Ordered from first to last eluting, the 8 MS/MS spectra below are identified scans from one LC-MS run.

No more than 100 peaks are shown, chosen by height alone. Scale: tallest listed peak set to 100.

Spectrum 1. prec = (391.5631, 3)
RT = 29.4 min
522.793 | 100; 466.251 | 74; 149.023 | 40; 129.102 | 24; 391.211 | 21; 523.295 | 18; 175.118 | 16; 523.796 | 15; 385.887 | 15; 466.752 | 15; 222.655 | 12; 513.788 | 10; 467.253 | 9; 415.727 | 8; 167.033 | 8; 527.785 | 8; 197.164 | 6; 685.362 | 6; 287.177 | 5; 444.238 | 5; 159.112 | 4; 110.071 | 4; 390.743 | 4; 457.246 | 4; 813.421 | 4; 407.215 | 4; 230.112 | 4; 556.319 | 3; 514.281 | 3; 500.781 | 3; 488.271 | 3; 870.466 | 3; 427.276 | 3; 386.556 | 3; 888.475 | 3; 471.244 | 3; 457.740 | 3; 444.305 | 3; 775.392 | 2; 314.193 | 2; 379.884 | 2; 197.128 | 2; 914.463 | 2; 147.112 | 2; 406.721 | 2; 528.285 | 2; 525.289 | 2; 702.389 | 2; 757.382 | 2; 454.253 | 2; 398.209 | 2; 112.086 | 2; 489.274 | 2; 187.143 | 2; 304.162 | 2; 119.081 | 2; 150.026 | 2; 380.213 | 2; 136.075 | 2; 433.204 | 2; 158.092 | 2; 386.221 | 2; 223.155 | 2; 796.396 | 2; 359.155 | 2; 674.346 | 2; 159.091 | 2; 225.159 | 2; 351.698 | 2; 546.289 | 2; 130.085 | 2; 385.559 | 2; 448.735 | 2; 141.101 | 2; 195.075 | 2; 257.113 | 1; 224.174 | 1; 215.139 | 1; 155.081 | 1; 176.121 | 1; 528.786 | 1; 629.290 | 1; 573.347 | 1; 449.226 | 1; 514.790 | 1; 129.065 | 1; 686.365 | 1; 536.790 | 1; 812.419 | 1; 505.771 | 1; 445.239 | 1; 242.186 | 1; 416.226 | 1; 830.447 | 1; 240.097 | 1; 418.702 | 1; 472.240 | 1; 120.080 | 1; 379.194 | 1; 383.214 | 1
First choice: KLTQEEIRR
Probability correct: 99%
Calculated monoisotopic mass: 1171.6673 Da
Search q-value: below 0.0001
Observed mass: 1171.667 Da
Peak assignments:
Imm-R-17	112.086
y1-17	158.092
y1	175.118
y1 isotope	176.121
internal LT-28	187.143
internal LT-18	197.128
internal LT	215.139
y3^2	222.655
y3^2 isotope	223.155
b2-18	224.174
b2-17	225.159
internal TQ	230.112
b2	242.186
y4^2	287.177
y2-17	314.193
y5^2	351.698
internal TQE	359.155
p-18^3	385.559
p-17^3	385.887
p-17^3 isotope	386.221
y6-18^2	406.721
y6-17^2	407.215
y6^2	415.727
y6^2 isotope	416.226
y3-17	427.276
y3	444.305
y7-18^2	457.246
y7-17^2	457.740
y7^2	466.251
y7^2 isotope	466.752
y7^2 2nd isotope	467.253
internal LTQE	472.240
y8-18^2	513.788
y8-17^2	514.281
y8^2	522.793
y8^2 isotope	523.295
y8^2 2nd isotope	523.796
y4-17	556.319
y4	573.347
y5-17	685.362
y5-17 isotope	686.365
y5	702.389
y6-17	813.421
y6	830.447
y7-17	914.463

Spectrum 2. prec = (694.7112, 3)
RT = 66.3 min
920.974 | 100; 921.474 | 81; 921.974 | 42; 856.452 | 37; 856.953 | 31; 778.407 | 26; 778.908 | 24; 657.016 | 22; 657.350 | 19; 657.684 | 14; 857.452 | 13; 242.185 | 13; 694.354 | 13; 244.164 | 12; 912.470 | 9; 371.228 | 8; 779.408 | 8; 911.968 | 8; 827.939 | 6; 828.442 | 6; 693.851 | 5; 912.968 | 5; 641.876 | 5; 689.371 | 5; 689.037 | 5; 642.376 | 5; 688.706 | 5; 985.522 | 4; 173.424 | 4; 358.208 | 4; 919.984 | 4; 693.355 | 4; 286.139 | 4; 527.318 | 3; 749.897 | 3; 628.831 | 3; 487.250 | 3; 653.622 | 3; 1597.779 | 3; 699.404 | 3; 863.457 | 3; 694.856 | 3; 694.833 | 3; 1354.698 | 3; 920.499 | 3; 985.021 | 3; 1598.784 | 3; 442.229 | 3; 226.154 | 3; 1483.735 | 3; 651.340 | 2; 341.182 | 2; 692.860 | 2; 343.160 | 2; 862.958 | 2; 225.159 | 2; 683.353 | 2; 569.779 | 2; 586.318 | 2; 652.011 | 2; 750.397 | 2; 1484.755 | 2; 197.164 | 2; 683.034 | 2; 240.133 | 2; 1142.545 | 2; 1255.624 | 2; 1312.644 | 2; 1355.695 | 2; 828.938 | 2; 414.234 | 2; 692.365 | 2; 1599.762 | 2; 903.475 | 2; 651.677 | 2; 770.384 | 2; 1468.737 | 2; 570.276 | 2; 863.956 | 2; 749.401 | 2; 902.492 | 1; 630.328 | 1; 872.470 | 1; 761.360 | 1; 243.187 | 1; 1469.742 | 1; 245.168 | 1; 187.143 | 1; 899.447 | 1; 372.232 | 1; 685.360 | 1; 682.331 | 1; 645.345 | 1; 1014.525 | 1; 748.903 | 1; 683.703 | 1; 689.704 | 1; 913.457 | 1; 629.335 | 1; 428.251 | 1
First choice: LKEGVGLEATRNDIVENPK
Probability correct: 99%
Calculated monoisotopic mass: 2081.1117 Da
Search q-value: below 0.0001
Observed mass: 2081.112 Da
Peak assignments:
b2-17	225.159
y2-18	226.154
b2	242.185
b2 isotope	243.187
y2	244.164
y2 isotope	245.168
internal EGV	286.139
y3-17	341.182
internal NDI	343.160
y3	358.208
b3	371.228
b3 isotope	372.232
internal KEGV	414.234
b4	428.251
internal NDIV	442.229
y4	487.250
b5	527.318
y5	586.318
y11^2	628.831
y11^2 isotope	629.335
y18^3	657.016
y18^3 isotope	657.350
y18^3 2nd isotope	657.684
b13-18^2	683.353
p-18^3	688.706
p-18^3 isotope	689.037
p-18^3 2nd isotope	689.371
p-18^3 3rd isotope	689.704
b13^2	692.365
y6	699.404
b14^2	748.903
b14^2 isotope	749.401
y13^2	749.897
y13^2 isotope	750.397
y14^2	778.407
y14^2 isotope	778.908
y14^2 2nd isotope	779.408
y15^2	827.939
y15^2 isotope	828.442
y15^2 2nd isotope	828.938
y16^2	856.452
y16^2 isotope	856.953
y16^2 2nd isotope	857.452
b16^2	862.958
b16^2 isotope	863.457
b16^2 2nd isotope	863.956
y17-18^2	911.968
y17-18^2 isotope	912.470
y17-18^2 2nd isotope	912.968
b17^2	919.984
y17^2	920.974
y17^2 isotope	921.474
y17^2 2nd isotope	921.974
y18^2	985.021
y18^2 isotope	985.522

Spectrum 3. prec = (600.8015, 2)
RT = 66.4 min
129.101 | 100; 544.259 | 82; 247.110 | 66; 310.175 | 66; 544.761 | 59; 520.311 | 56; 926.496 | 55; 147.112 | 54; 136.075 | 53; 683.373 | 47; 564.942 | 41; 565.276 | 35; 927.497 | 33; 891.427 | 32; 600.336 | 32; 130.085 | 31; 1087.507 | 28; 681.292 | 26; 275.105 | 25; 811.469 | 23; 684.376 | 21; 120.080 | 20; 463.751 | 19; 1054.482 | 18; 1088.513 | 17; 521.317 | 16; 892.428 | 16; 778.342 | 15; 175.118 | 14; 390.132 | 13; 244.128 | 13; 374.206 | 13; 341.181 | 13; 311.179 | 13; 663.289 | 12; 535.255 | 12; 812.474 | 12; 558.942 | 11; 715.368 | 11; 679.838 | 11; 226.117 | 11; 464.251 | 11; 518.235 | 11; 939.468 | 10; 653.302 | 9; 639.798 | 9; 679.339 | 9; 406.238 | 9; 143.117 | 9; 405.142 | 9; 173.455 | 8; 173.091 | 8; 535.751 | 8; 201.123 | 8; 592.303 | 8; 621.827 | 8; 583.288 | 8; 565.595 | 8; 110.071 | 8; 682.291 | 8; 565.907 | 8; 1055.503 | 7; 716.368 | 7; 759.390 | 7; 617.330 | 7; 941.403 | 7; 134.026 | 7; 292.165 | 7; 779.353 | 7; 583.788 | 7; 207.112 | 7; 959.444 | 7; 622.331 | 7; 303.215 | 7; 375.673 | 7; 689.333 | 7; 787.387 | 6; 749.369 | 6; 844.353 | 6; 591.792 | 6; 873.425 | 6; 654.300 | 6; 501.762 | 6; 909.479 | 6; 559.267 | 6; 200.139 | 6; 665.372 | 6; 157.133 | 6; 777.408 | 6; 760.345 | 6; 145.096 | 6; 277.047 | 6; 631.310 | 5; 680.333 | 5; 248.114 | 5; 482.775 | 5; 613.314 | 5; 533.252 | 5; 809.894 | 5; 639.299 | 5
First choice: LC[+58.0055]DKYPIYK
Probability correct: 90%
Observed mass: 1199.588 Da
Peak assignments:
y1-18	129.101
y1-17	130.085
Imm-Y	136.075
y1	147.112
internal DK	244.128
a2	247.110
a2 isotope	248.114
b2	275.105
internal C[+58.0055]D	277.047
y2-18	292.165
y2	310.175
y2 isotope	311.179
internal YPI	374.206
b3	390.132
internal C[+58.0055]DK	405.142
y6^2	406.238
y7^2	463.751
y7^2 isotope	464.251
y4	520.311
y4 isotope	521.317
y8-18^2	535.255
y8-17^2	535.751
y8^2	544.259
y8^2 isotope	544.761
p-18^2	591.792
b5	681.292
b5 isotope	682.291
y5	683.373
y5 isotope	684.376
b6	778.342
y6	811.469
y6 isotope	812.474
b7	891.427
b7 isotope	892.428
y7	926.496
y7 isotope	927.497
b8	1054.482
y8	1087.507
y8 isotope	1088.513

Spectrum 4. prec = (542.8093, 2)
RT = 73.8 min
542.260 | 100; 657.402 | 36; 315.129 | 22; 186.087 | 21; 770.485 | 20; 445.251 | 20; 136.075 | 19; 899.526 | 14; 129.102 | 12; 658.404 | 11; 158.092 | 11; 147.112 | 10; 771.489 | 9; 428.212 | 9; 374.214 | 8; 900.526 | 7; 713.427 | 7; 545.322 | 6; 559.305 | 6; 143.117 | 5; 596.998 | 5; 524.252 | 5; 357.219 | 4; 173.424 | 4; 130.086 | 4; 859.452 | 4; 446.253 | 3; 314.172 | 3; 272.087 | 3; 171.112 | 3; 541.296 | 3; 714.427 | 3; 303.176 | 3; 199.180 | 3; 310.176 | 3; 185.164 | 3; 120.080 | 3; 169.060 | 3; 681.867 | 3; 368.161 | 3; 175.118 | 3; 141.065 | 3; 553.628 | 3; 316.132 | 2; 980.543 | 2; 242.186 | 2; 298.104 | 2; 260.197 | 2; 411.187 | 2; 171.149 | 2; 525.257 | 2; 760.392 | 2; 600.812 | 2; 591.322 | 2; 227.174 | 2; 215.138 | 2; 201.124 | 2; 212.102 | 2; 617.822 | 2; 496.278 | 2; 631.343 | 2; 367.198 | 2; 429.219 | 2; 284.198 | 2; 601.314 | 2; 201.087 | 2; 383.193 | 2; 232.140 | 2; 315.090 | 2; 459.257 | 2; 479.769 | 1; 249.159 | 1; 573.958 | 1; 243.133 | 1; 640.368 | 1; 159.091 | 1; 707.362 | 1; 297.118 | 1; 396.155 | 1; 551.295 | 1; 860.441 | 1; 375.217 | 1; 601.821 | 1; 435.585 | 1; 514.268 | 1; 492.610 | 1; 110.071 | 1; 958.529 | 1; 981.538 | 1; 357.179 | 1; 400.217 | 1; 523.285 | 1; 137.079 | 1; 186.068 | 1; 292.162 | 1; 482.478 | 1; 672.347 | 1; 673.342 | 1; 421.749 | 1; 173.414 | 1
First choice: NAEILVAAAGR
Probability correct: 99%
Calculated monoisotopic mass: 1083.6037 Da
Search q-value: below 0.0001
Observed mass: 1083.604 Da
Peak assignments:
internal VA-28	143.117
a2	158.092
b2-17	169.060
internal VA	171.112
y1	175.118
b2	186.087
internal IL-28	199.180
internal AE	201.087
internal EI-28	215.138
internal IL	227.174
y2	232.140
internal EI	243.133
internal LVA	284.198
b3-18	297.118
b3-17	298.104
y3	303.176
internal AEI	314.172
b3	315.129
b3 isotope	316.132
y4	374.214
y4 isotope	375.217
a4	400.217
b4-17	411.187
b4	428.212
b4 isotope	429.219
y5	445.251
y5 isotope	446.253
b5-18	523.285
b6	640.368
y7	657.402
y7 isotope	658.404
y8	770.485
y8 isotope	771.489
y9	899.526
y9 isotope	900.526

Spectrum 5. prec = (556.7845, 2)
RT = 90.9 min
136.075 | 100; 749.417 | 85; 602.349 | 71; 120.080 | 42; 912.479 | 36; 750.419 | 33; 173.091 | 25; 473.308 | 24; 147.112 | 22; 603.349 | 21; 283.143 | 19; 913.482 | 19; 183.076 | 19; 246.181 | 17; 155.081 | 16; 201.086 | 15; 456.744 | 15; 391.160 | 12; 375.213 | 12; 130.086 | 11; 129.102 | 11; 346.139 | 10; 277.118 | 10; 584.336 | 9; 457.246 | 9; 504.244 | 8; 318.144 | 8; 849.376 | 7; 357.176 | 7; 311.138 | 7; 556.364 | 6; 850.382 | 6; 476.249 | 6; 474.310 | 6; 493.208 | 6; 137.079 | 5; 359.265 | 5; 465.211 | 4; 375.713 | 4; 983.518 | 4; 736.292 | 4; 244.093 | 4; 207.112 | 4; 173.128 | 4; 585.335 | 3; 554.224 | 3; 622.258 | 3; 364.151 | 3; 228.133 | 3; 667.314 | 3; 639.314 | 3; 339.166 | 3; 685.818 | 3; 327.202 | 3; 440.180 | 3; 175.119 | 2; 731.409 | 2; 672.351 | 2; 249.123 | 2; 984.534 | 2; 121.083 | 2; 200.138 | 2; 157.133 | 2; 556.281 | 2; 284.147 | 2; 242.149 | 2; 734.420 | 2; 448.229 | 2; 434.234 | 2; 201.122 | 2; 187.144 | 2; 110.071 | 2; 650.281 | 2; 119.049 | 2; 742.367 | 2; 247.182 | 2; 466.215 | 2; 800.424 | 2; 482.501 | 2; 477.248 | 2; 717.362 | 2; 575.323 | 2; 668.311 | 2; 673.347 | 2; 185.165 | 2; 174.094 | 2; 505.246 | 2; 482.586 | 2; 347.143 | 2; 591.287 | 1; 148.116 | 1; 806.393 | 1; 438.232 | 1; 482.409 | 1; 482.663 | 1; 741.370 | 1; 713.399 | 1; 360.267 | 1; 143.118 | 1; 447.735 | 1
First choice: EAYFENIVK
Probability correct: 99%
Calculated monoisotopic mass: 1111.5550 Da
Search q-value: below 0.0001
Observed mass: 1111.554 Da
Peak assignments:
Imm-F	120.080
Imm-F isotope	121.083
y1-18	129.102
y1-17	130.086
Imm-Y	136.075
Imm-Y isotope	137.079
y1	147.112
y1 isotope	148.116
a2	173.091
a2 isotope	174.094
b2-18	183.076
internal NI-28	200.138
b2	201.086
internal NI	228.133
internal EN	244.093
y2	246.181
y2 isotope	247.182
internal FE-28	249.123
internal FE	277.118
internal YF-28	283.143
internal YF-28 isotope	284.147
internal YF	311.138
internal NIV	327.202
internal ENI-18	339.166
b3-18	346.139
b3-18 isotope	347.143
internal ENI	357.176
y3	359.265
y3 isotope	360.267
b3	364.151
y6^2	375.213
y6^2 isotope	375.713
internal FEN	391.160
internal YFE	440.180
y7-18^2	447.735
y7-17^2	448.229
y7^2	456.744
y7^2 isotope	457.246
y4	473.308
y4 isotope	474.310
b4-18	493.208
internal FENI	504.244
internal FENI isotope	505.246
internal YFEN	554.224
y5-18	584.336
y5-18 isotope	585.335
y5	602.349
y5 isotope	603.349
y6-18	731.409
b6-18	736.292
y6	749.417
y6 isotope	750.419
b7-18	849.376
b7-18 isotope	850.382
y7	912.479
y7 isotope	913.482
y8	983.518

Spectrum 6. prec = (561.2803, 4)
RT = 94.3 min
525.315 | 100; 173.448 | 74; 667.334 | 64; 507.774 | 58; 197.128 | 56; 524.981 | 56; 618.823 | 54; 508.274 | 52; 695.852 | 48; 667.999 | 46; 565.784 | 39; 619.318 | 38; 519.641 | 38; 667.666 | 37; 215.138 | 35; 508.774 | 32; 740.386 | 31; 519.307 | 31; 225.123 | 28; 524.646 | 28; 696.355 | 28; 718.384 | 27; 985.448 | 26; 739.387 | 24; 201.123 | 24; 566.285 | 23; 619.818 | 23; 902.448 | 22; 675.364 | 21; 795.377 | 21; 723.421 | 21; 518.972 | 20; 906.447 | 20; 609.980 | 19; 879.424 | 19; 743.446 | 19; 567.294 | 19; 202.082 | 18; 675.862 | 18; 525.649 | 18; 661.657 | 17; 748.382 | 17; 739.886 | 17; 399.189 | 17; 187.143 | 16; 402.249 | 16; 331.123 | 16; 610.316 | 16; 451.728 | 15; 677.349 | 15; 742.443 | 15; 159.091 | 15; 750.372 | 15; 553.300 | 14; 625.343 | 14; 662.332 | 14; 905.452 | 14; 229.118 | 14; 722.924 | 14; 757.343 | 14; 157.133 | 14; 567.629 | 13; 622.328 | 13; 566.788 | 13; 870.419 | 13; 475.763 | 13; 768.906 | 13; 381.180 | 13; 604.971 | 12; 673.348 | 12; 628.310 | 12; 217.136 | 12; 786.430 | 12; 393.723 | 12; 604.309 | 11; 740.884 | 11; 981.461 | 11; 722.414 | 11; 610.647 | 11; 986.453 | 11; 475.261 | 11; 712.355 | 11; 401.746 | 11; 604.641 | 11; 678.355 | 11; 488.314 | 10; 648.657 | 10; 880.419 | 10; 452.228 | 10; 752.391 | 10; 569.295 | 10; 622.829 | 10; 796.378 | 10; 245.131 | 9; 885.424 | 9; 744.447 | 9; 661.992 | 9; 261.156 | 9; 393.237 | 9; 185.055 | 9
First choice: ELGDQNRWIDIYNHNLNK
Probability correct: 99%
Calculated monoisotopic mass: 2241.0927 Da
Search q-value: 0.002
Observed mass: 2241.092 Da
Peak assignments:
Imm-W	159.091
a2	215.138
b2-18	225.123
y2	261.156
y7^2	451.728
y7^2 isotope	452.228
y9^2	565.784
y9^2 isotope	566.285
y9^2 2nd isotope	566.788
y14^3	609.980
y14^3 isotope	610.316
y14^3 2nd isotope	610.647
y10^2	622.328
y10^2 isotope	622.829
y5	625.343
y16^3	667.334
y16^3 isotope	667.666
y16^3 2nd isotope	667.999
y6	739.387
b7-18	795.377
b7-18 isotope	796.378
y7-17	885.424
y7	902.448
y14-18^2	905.452
b8-18	981.461

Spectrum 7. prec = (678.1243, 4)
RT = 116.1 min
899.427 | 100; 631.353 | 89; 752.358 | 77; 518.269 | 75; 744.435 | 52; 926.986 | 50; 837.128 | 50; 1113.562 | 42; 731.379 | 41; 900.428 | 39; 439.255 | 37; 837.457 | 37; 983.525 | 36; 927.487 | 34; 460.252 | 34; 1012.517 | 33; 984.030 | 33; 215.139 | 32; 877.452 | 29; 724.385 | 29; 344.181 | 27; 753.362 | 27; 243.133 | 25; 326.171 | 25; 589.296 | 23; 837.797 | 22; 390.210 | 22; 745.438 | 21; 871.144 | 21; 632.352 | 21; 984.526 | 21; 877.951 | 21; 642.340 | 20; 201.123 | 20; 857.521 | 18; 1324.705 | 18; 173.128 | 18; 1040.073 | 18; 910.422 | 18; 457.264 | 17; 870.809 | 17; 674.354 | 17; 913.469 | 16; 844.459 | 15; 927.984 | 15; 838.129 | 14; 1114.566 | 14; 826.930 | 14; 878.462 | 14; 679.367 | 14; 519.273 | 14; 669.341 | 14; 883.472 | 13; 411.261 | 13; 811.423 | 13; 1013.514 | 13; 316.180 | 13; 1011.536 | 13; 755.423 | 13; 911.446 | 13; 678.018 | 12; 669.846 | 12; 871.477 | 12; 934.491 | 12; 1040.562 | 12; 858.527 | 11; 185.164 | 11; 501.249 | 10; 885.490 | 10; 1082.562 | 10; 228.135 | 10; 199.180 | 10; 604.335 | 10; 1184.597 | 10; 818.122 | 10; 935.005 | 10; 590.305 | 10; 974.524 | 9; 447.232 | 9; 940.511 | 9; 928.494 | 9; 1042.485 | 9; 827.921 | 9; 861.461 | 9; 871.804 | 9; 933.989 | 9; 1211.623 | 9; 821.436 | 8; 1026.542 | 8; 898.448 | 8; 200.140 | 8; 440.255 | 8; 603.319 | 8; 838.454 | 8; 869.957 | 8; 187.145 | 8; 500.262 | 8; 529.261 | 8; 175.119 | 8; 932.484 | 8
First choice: VTGPETQKVAAELKDGEVLLLQNTR
Probability correct: 99%
Calculated monoisotopic mass: 2708.4709 Da
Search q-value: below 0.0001
Observed mass: 2708.468 Da
Peak assignments:
a2	173.128
y1	175.119
b2	201.123
y5^2	316.180
y3	390.210
y4-18	500.262
y4	518.269
y4 isotope	519.273
y5	631.353
y5 isotope	632.352
y6	744.435
y6 isotope	745.438
y22^3	818.122
y23^3	837.128
y23^3 isotope	837.457
y23^3 2nd isotope	837.797
y23^3 3rd isotope	838.129
y7	857.521
y7 isotope	858.527
y24^3	870.809
y24^3 isotope	871.144
y24^3 2nd isotope	871.477
y24^3 3rd isotope	871.804
b17^2	877.452
b17^2 isotope	877.951
y16^2	885.490
b18^2	926.986
b18^2 isotope	927.487
b18^2 2nd isotope	927.984
b18^2 3rd isotope	928.494
b9	940.511
b19-18^2	974.524
b19^2	983.525
b19^2 isotope	984.030
b19^2 2nd isotope	984.526
b10	1011.536
b20^2	1040.073
b12	1211.623
b13	1324.705

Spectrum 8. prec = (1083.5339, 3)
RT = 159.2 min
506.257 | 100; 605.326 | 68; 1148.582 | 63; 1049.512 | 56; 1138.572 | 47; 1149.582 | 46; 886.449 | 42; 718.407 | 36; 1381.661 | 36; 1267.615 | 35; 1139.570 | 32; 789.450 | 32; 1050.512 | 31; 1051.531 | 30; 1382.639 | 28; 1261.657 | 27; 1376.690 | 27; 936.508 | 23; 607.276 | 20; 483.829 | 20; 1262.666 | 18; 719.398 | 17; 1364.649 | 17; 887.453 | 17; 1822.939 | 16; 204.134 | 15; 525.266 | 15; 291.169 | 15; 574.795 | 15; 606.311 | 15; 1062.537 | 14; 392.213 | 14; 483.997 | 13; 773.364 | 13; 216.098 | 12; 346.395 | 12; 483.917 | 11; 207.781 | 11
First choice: KADDLTELYVIDYTNLNESDFALVNTSGK
Probability correct: 99%
Calculated monoisotopic mass: 3247.5772 Da
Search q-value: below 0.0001
Observed mass: 3247.580 Da
Peak assignments:
y2	204.134
internal TN	216.098
y3	291.169
y4	392.213
y5	506.257
b9^2	525.266
b10^2	574.795
y6	605.326
y7	718.407
b7	773.364
y8	789.450
b8	886.449
b8 isotope	887.453
y9	936.508
b9	1049.512
b9 isotope	1050.512
y10	1051.531
y11	1138.572
y11 isotope	1139.570
b10	1148.582
b10 isotope	1149.582
b11	1261.657
b11 isotope	1262.666
y12	1267.615
y13-17	1364.649
b12	1376.690
y13	1381.661

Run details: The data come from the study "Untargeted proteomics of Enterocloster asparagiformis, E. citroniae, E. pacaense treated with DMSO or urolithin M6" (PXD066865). Sample details: material: cell lysate; treatment: vehicle (DMSO); time: 4 h. The proteins were cleaved with trypsin. The measurements were made on Orbitrap Fusion.